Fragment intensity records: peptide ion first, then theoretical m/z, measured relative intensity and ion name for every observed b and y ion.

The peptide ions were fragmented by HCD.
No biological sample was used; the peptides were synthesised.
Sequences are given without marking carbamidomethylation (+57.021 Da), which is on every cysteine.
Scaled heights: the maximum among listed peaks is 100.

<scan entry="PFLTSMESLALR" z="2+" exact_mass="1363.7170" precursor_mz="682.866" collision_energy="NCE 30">
<mass_to_charge>175.119 245.128 288.203 358.213 359.240 459.260 472.324 546.292 559.356 677.333 688.399 806.375 819.439 906.471 1007.519 1077.529 1120.603 1267.672</mass_to_charge>
<y>9 100 3 29 4 11 3 3 15 1 21 2 25 59 99 1 84 24</y>
<ion>"y1" "b2" "y2" "b3" "y3" "b4" "y4" "b5" "y5" "b6" "y6" "b7" "y7" "y8" "y9" "b10" "y10" "y11"</ion>
</scan>

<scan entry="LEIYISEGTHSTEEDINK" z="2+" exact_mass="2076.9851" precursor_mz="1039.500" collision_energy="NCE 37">
<mass_to_charge>147.113 243.134 261.156 356.218 374.240 489.267 519.281 618.309 747.352 848.400 935.432 1072.491 1230.560 1446.634 1559.718 1704.760</mass_to_charge>
<y>6 100 20 32 5 4 6 3 4 4 8 6 3 5 5 3</y>
<ion>"y1" "b2" "y2" "b3" "y3" "y4" "b4" "y5" "y6" "y7" "y8" "y9" "y11" "y13" "y14" "b15"</ion>
</scan>

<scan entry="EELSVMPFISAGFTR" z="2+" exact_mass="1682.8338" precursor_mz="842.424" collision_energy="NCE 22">
<mass_to_charge>259.092 372.177 459.209 480.257 498.269 551.294 563.789 613.324 638.326 689.317 713.382 751.410 898.478 995.531 1046.523 1126.571 1225.640 1312.672 1425.756</mass_to_charge>
<y>11 7 5 3 4 2 5 2 10 14 5 3 3 100 2 48 10 14 3</y>
<ion>"b2" "b3" "b4" "y4" "y9(2+)" "y5" "y10(2+)" "y11(2+)" "y6" "b6" "y13(2+)" "y7" "y8" "y9" "b9" "y10" "y11" "y12" "y13"</ion>
</scan>

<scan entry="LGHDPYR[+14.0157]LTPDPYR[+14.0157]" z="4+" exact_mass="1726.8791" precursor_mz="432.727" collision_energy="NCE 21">
<mass_to_charge>189.135 212.103 225.129 308.172 331.169 352.198 356.526 388.877 423.199 427.219 435.903 449.251 483.761 534.285 538.939 564.278 640.325 653.351 661.330</mass_to_charge>
<y>3 4 34 2 5 12 12 2 7 13 1 76 7 100 4 4 28 4 1</y>
<ion>"y1" "b4(2+)" "y3(2+)" "b3" "y5(2+)" "y2" "b9(3+)" "b10(3+)" "b4" "b7(2+)" "y10(3+)" "y3" "b8(2+)" "b9(2+)" "y13(3+)" "y4" "b11(2+)" "y10(2+)" "y5"</ion>
</scan>

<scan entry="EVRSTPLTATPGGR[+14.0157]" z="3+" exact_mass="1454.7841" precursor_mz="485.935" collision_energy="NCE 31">
<mass_to_charge>189.135 200.619 303.178 335.680 385.219 392.222 400.230 442.745 478.264 501.278 528.788 572.315 573.299 577.314 673.363 783.436 884.484 955.521 1056.568</mass_to_charge>
<y>6 26 12 17 1 2 100 10 2 24 2 23 31 1 24 30 11 10 3</y>
<ion>"y1" "y4(2+)" "y3" "b6(2+)" "b3" "b7(2+)" "y4" "b8(2+)" "b9(2+)" "y5" "b10(2+)" "y6" "b5" "b11(2+)" "y7" "b7" "b8" "b9" "b10"</ion>
</scan>

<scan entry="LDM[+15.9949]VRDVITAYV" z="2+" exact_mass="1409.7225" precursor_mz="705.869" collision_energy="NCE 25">
<mass_to_charge>118.086 281.150 352.187 423.213 453.234 479.755 530.279 565.797 631.323 647.329 746.350 845.419 936.515 958.503 1059.550 1130.587 1293.651</mass_to_charge>
<y>3 83 7 5 9 7 28 34 2 12 1 10 1 32 20 100 7</y>
<ion>"y1" "y2" "y3" "b7(2+)" "y4" "b8(2+)" "b9(2+)" "b10(2+)" "b5" "b11(2+)" "b6" "b7" "y8" "b8" "b9" "b10" "b11"</ion>
</scan>

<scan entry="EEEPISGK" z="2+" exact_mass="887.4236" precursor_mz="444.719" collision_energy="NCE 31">
<mass_to_charge>147.113 204.134 251.155 259.092 291.166 404.250 501.303 630.346 759.388</mass_to_charge>
<y>8 19 25 9 100 15 88 12 3</y>
<ion>"y1" "y2" "y5(2+)" "b2" "y3" "y4" "y5" "y6" "y7"</ion>
</scan>